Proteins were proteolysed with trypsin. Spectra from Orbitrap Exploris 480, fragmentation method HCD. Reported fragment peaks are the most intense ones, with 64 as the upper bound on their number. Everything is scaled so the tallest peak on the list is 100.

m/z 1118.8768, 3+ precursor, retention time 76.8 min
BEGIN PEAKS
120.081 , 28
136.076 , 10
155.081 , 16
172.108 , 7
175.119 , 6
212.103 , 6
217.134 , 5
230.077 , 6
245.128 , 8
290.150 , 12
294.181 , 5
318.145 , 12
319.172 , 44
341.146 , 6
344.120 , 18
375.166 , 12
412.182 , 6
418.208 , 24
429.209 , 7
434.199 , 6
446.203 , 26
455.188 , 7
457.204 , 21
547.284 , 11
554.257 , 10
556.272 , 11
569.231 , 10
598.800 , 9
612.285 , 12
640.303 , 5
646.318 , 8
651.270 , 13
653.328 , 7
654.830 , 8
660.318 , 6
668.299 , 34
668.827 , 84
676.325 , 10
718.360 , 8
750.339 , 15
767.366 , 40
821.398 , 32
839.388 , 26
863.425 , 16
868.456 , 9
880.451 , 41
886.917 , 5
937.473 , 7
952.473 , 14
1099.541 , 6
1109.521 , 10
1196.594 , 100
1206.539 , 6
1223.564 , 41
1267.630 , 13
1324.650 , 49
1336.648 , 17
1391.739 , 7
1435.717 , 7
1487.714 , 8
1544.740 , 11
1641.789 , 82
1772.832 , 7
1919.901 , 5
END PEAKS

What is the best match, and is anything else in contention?
NPENNVVIGGDNIVFMPGYGAPFIYELDGSR
Match confidence: confident, 98%

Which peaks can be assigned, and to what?
imm F at 120.081, imm Y at 136.076, int. PG at 155.081, y(1) at 175.119, b(2) at 212.103, int. PF-CO at 217.134, int. DN at 230.077, int. PF at 245.128, int. PGY at 318.145, y(3) at 319.172, b(3) at 341.146, int. GGDN at 344.120, int. PGYG at 375.166, y(4) at 434.199, int. PGYGA at 446.203, b(4) at 455.188, int. ENNV at 457.204, y(5) at 547.284, int. PENNV at 554.257, b(5) at 569.231, y(10)++ at 598.800, a(6) at 640.303, b(6)-NH3 at 651.270, int. PENNVV at 653.328, b(6) at 668.299, y(6) at 676.325, b(7)-NH3 at 750.339, b(7) at 767.366, y(15)++ at 821.398, y(7) at 839.388, b(8)-NH3 at 863.425, b(8) at 880.451, y(16)++ at 886.917, b(9) at 937.473, y(8) at 952.473, y(9) at 1099.541, b(11) at 1109.521, y(10) at 1196.594, b(12)-NH3 at 1206.539, b(12) at 1223.564, y(11) at 1267.630, y(12) at 1324.650, b(13) at 1336.648, b(14) at 1435.717, y(13) at 1487.714, y(14) at 1544.740, y(15) at 1641.789, y(16) at 1772.832, y(17) at 1919.901